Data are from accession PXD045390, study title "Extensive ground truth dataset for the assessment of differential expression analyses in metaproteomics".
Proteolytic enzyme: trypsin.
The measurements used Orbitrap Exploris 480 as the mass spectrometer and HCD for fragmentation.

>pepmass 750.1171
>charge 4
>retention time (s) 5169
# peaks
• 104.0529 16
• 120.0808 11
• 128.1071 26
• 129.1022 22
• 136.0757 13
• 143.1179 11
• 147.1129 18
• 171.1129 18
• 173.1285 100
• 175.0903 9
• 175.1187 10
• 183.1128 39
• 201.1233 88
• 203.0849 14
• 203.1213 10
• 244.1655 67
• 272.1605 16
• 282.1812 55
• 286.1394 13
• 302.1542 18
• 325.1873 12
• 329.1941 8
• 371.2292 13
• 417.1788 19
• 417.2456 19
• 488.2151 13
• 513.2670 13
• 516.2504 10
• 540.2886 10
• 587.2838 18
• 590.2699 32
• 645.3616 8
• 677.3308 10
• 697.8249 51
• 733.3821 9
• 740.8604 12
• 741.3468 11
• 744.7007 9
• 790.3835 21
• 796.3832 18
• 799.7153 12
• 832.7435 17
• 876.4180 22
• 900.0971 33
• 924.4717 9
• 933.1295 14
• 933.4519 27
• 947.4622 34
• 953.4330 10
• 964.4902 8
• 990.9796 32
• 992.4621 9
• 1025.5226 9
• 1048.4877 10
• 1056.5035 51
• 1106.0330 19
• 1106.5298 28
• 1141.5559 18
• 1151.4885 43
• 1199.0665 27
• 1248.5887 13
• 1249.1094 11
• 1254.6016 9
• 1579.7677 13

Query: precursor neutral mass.
Multiplying (m/z − 1.00728) by 4 gives a neutral mass of 2996.439 Da.

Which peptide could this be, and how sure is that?
VTVAMVDAVMSGKEPEVNDTKTYDNGVK
Confidence: very high, 99%
Competing matches: -

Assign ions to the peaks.
147.11 y(1), 417.25 y(4), 796.38 y(7), 924.47 y(8), 1025.52 y(9), 513.27 y(9)(2+), 1254.60 y(11), 677.33 y(12)(2+), 1579.77 y(14), 790.38 y(14)(2+), 947.46 y(17)(2+), 990.98 y(18)(2+), 1056.50 y(19)(2+), 1106.03 y(20)(2+), 1141.56 y(21)(2+), 1199.07 y(22)(2+), 799.72 y(22)(3+), 1248.59 y(23)(2+), 832.74 y(23)(3+), 876.42 y(24)(3+), 900.10 y(25)(3+), 933.13 y(26)(3+), 201.12 b(2), 371.23 b(4), 129.10 y(1)-18, 183.11 b(2)-18, 282.18 b(3)-18, 173.13 a(2), 143.12 VA-28 internal, 171.11 VA internal, 175.09 AM-28 internal, 203.08 AM internal, 272.16 TVA internal, 286.14 VDA internal, 302.15 VAM internal, 417.18 AMVD internal, 104.05 Imm-M, 136.08 Imm-Y, 1106.53 y(20)(2+) M+1

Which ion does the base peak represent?
You are looking at a(2) at m/z 173.1285, which corresponds to the first 2 residues (VT), charge 1+, minus CO.

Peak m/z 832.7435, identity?
The peak at m/z 832.7435 comes from y(23)(3+), that is, the last 23 residues (VDAVMSGKEPEVNDTKTYDNGVK), charge 3+.

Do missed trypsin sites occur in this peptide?
Missed after K13 and K21; count 2.

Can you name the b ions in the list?
b2 and b4.